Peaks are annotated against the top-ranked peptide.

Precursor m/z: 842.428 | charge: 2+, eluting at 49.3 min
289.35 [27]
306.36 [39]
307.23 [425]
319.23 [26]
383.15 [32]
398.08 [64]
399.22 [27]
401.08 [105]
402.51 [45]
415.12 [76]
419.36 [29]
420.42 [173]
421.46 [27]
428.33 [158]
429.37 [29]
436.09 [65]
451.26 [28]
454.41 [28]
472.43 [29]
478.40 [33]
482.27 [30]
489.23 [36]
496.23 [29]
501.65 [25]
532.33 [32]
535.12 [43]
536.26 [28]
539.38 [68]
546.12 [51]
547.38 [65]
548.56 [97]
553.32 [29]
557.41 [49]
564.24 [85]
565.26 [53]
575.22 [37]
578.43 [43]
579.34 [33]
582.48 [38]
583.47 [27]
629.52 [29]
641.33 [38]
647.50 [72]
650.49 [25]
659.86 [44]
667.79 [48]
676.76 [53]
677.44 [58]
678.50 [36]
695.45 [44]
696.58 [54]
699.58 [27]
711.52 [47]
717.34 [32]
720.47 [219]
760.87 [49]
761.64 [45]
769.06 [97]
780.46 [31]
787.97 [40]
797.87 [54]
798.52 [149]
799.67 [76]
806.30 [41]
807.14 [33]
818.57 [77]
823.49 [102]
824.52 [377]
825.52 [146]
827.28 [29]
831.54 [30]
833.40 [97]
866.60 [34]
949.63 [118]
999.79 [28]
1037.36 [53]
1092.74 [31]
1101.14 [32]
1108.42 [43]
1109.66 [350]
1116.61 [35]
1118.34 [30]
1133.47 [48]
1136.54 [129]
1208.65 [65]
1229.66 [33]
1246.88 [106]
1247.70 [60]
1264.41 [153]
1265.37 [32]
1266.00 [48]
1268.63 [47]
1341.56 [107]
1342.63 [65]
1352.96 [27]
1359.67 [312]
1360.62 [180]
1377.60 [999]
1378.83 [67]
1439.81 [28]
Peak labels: 307.23 -> y3 +PGK[Label:13C(6)], 420.42 -> y4 +L, 548.56 -> y5 +Q, 647.50 -> y6 +V, 949.63 -> y9 +TSN, 1109.66 -> y10 +C[Carbamidomethyl], 1208.65 -> y11 +V, 1439.81 -> y14 +SSG, 720.47 -> y14++, 419.36 -> b4, 575.22 -> b6 +GV, 1037.36 -> b10, 1136.54 -> b11 +V, 1264.41 -> b12 +Q, 1377.60 -> b13 +L, 629.52 -> y6-H2O, 831.54 -> y8-NH3, 401.08 -> b4-H2O, 557.41 -> b6-H2O, 717.34 -> b7-H2O, 1359.67 -> b13-H2O, 547.38 -> a6, 833.40 -> prec-H2O++, 421.46 -> y4 13C, 1265.37 -> b12 13C, 1360.62 -> b13-H2O 13C
Proposed peptides:
1) MLSSGVC[Carbamidomethyl]TSNVQLPGK[Label:13C(6)] (confident)
Mods: carbamidomethylation on C7 and a heavy SILAC label on K16; Formula: C63[13C]6H120N20O24S2; Intensity explained: 49%; Protein: Retinol dehydrogenase 11 (Rdh11, Q9QYF1); Residues: 24-39; Order not fixed by the main ion series: M1-L2, T8-N10, P14-K16

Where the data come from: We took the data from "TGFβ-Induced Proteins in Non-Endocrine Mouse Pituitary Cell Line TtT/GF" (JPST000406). organism=Mus musculus. Conditions of this sample: strain: TtT/GF; material: cultured cells; silac mix: vehicle (light) and SB431542 TGFβ receptor I inhibitor (heavy); fraction: fraction 19. Enzyme used for proteolysis: trypsin. Run on LTQ Orbitrap. The fragment scans are low resolution (about ±0.5 m/z).